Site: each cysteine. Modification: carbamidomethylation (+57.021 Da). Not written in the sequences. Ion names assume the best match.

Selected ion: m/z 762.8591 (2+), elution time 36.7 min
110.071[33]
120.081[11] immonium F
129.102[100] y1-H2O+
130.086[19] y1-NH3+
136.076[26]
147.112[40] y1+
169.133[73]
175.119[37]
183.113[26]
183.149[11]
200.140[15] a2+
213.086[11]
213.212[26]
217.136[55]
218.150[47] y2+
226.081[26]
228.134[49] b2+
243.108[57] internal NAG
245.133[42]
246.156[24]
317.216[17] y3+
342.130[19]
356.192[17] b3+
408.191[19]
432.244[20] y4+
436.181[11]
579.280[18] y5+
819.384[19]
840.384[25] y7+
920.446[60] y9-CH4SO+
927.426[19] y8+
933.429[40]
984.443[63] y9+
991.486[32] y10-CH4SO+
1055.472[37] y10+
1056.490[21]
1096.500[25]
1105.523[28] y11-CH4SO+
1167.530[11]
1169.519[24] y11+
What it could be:
  LNQNAGSNFM(ox)DVAK, 0.99
PTMs: oxidation on M10 | Matched intensity: 56% | Measured neutral mass: 1523.704 Da

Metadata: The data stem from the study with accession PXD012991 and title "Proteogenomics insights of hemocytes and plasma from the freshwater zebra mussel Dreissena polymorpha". The biological source of the sample is Dreissena polymorpha. The digesting enzyme was trypsin. The instrument in this experiment was Q Exactive.